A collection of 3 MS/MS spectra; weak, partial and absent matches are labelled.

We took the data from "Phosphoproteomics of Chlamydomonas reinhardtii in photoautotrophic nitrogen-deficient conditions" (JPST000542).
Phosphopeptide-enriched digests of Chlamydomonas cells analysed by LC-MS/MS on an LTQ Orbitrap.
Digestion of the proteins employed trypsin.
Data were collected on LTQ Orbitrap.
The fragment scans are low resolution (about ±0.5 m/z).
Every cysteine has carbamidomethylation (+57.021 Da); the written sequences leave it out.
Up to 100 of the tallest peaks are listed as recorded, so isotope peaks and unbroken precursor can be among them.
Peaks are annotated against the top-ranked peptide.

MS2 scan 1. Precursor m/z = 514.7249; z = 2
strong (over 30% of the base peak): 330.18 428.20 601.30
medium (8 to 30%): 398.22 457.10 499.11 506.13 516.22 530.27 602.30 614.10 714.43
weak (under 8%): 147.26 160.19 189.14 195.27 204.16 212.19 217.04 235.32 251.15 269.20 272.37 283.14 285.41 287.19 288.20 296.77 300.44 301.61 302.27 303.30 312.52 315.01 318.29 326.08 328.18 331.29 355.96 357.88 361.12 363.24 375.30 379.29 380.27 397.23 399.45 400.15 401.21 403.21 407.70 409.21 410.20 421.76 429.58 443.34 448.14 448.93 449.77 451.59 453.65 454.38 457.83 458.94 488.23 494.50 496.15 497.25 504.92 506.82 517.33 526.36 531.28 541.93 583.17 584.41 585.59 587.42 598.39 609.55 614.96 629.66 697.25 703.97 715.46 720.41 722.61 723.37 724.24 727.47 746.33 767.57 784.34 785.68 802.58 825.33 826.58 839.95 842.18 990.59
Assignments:
204.16,y2 +GK
530.27,y5 +DPN
601.30,y6 +A
714.43,y7 +I
357.88,y7 2+
315.01,b2 +S[+79.9663]F
428.20,b3 +I
499.11,b4 +A
614.10,b5 +D
397.23,y4-H2O
398.22,y4-NH3
330.18,b3-H3PO4
401.21,b4-H3PO4
784.34,b8-H3PO4
287.19,a2
400.15,a3
531.28,y5 M+1
602.30,y6 M+1
614.96,b5 M+1
715.46,y7 M+1
Putative IDs: {"S[+79.9663]FIADPNGK": "very high"}
Formula: C42H66N11O17P | Theoretical neutral mass: 1027.4376 Da | Measured neutral mass: 1027.435 Da

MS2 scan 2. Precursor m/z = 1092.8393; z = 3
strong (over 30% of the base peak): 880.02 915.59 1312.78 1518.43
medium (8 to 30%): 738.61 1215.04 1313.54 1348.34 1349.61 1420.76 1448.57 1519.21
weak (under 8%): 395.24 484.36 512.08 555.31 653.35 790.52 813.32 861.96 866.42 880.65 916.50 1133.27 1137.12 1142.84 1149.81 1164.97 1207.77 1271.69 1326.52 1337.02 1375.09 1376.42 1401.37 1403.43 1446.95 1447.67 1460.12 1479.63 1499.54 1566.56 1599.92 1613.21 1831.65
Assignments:
738.61,y13 2+
880.02,y16 2+ +PGE
915.59,y17 2+ +A
1215.04,y23 2+
1312.78,y25 2+ +PV
1348.34,y26 2+ +A
1448.57,y28 2+ +EA
653.35,b6
1376.42,b13
1447.67,b14 +A
1518.43,b15 +A
484.36,b5-H3PO4
555.31,b6-H3PO4
1207.77,b12-H3PO4
1349.61,b14-H3PO4
1420.76,b15-H3PO4
Putative IDs: {"[+42.0106]-S[+79.9663]DGEAAPVVVEEAAAPGEPMDINTAVQM[+15.9949]VLK": "low", "[+42.0106]-S[+79.9663]DGEAAPVVVEEAAAPGEPM[+15.9949]DINTAVQMVLK": "very low"}
Same sequence; the site is what is uncertain.
Measured neutral mass: 3275.496 Da

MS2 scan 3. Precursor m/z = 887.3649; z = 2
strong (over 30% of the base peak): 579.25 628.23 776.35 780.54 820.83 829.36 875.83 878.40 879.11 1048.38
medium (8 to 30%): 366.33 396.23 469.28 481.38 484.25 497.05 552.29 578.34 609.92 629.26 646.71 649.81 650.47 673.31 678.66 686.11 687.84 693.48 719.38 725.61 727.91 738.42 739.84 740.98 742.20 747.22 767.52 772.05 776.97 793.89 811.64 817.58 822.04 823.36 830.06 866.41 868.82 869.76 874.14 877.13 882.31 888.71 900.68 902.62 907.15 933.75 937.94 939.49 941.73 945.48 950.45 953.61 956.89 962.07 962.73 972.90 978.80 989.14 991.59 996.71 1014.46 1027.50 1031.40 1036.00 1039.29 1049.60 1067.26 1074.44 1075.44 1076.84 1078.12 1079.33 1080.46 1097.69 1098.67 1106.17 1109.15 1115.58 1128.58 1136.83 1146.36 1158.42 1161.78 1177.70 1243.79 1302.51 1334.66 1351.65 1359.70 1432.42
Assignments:
579.25,y5
650.47,y6 +A
874.14,y8 +GS[+79.9663]
945.48,y9 +A
1146.36,y12 +GGS
1302.51,y14 +GV
1359.70,y15 +G
628.23,b6
742.20,b8 +GG
829.36,b9 +S
481.38,y5-H3PO4
552.29,y6-H3PO4
719.38,y7-H3PO4
776.35,y8-H3PO4
1048.38,y12-H3PO4
882.31,b10-H2O
939.49,b11-H2O
878.40,precursor-H2O 2+
629.26,b6 M+1
Putative IDs: {"WDLGGVGGSAGS[+79.9663]APAS[+79.9663]PK": "high"}
Formula: C70H110N20O30P2 | Theoretical neutral mass: 1772.7172 Da | Measured neutral mass: 1772.715 Da